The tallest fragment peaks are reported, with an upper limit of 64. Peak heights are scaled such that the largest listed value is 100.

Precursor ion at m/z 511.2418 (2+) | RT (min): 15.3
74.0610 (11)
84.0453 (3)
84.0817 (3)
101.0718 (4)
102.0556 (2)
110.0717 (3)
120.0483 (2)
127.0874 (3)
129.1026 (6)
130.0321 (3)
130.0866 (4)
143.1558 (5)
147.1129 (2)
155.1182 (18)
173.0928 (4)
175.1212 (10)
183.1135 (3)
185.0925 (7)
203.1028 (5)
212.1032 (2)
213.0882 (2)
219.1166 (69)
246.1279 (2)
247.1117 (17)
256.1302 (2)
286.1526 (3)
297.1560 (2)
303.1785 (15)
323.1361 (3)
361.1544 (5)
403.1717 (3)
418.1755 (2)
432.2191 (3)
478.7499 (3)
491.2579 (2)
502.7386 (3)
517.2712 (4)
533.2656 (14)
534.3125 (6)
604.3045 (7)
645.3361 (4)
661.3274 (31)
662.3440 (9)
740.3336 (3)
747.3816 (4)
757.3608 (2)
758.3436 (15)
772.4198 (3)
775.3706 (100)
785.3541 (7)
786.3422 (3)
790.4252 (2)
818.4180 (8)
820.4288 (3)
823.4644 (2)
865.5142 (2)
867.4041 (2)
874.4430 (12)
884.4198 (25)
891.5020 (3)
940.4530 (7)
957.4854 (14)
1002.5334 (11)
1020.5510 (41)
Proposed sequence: M[Oxidation]VNGATEQR
P(correct): 99%
Competing matches: nothing close
PTMs: oxidation on M1
Elemental formula: C39H68N14O16S
Monoisotopic mass: 1020.4658 Da
Intensity explained: 58%
Protein: Spectrin beta chain, non-erythrocytic 1 (SPTBN1, Q01082)
Position in protein: 2150-2158
Measured neutral mass: 1020.469 Da
Annotated peaks: 175.1212 (y(1) +R) | 303.1785 (y(2) +Q) | 432.2191 (y(3) +E) | 533.2656 (y(4) +T) | 604.3045 (y(5) +A) | 661.3274 (y(6) +G) | 775.3706 (y(7) +N) | 874.4430 (y(8) +V) | 247.1117 (b(2) +M[Oxidation]V) | 361.1544 (b(3) +N) | 418.1755 (b(4) +G) | 286.1526 (y(2)-17) | 757.3608 (y(7)-18) | 758.3436 (y(7)-17) | 183.1135 (b(2)-64) | 297.1560 (b(3)-64) | 120.0483 (a(1)) | 219.1166 (a(2)) | 173.0928 (internal-AT) | 74.0610 (T immonium) | 84.0453 (E-18 immonium) | 101.0718 (Q immonium) | 102.0556 (E immonium)

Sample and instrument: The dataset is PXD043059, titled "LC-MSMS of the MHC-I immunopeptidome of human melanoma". The biological source of the sample is Homo sapiens. Recorded for this sample: extract: MHC class I immunoprecipitated peptides. Data were acquired on peptides that had not been treated with a protease. Spectra were acquired on orbitrap.